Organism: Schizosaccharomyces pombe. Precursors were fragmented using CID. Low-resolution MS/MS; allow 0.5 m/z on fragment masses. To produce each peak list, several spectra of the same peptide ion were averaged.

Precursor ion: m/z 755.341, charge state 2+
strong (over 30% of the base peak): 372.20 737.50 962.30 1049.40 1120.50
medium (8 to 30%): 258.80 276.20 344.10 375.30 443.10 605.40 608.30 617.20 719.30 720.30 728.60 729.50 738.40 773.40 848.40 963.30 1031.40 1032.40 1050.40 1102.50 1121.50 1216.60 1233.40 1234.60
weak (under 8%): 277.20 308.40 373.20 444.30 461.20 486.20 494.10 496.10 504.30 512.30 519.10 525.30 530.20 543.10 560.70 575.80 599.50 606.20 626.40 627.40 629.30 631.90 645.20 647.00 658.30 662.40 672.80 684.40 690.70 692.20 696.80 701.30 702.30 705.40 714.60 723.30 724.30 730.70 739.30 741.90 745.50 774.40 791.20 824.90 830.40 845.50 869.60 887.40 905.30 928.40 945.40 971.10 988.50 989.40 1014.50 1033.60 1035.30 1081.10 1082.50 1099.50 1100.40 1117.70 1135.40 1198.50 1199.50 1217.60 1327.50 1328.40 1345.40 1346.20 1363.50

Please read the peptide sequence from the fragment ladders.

The precursor has m/z 755.341 and charge 2+, which gives a neutral mass of 1508.667 Da.

y ions read from the C-terminal end; the starting point is water plus a proton (19.018):
y2 276.20: +257.18 = possibly A + W, or E + K/Q, or R + T
y3 375.30: +99.10 = V
y4 504.30: +129.00 = E
y5 605.40: +101.10 = T
y6 719.30: +113.90 = N
y7 848.40: +129.10 = E
y8 962.30: +113.90 = N
y9 1049.40: +87.10 = S
y10 1120.50: +71.10 = A
y11 1233.40: +112.90 = L/I
From the final y ion to the whole peptide (MH+): 276.27 = possibly E + F, or E + M(+15.99), or L/I + Y

b ladder as read from the N-terminus, with a proton (1.007) as the base:
b? 461.20: +460.19 = an unassigned stretch
b? 662.40: +201.20 = possibly N + S
b? 791.20: +128.80 = E
b? 905.30: +114.10 = N
b? 1135.40: +230.10 = possibly D + D, or E + T, or M + V
Between the last b ion and the whole peptide (MH+ - H2O): 356.26 = an unassigned stretch

What the steps support is [276.27 Da]LASNENTEV[257.18 Da]; they leave the rest open. L = Leu or Ile.

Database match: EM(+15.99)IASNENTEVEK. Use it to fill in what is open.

The gap of 276.27 is EM(+15.99), calculated 276.078.
The gap of 257.18 is EK, calculated 257.138.
The peptide's calculated mass is 1508.666 Da.

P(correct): 99%
Peak annotations: 276.20 (y2); 375.30 (y3); 504.30 (y4); 605.40 (y5); 719.30 (y6); 848.40 (y7); 962.30 (y8); 1049.40 (y9); 1120.50 (y10); 1233.40 (y11); 617.20 (y11++); 461.20 (b4); 662.40 (b6); 791.20 (b7); 905.30 (b8); 1135.40 (b10); 486.20 (y4-H2O); 701.30 (y6-H2O); 702.30 (y6-NH3); 830.40 (y7-H2O); 945.40 (y8-NH3); 1031.40 (y9-H2O); 1032.40 (y9-NH3); 1102.50 (y10-H2O); 608.30 (y11-H2O++); 372.20 (b3-H2O); 443.10 (b4-H2O); 530.20 (b5-H2O); 645.20 (b6-NH3); 773.40 (b7-H2O); 887.40 (b8-H2O); 988.50 (b9-H2O); 1345.40 (b12-H2O); 1216.60 (b11-H2O or y11-NH3); 373.20 (b3-H2O iso1); 444.30 (b4-H2O iso1); 720.30 (y6 iso1); 963.30 (y8 iso1); 1033.60 (y9-NH3 iso1); 1050.40 (y9 iso1); 1121.50 (y10 iso1)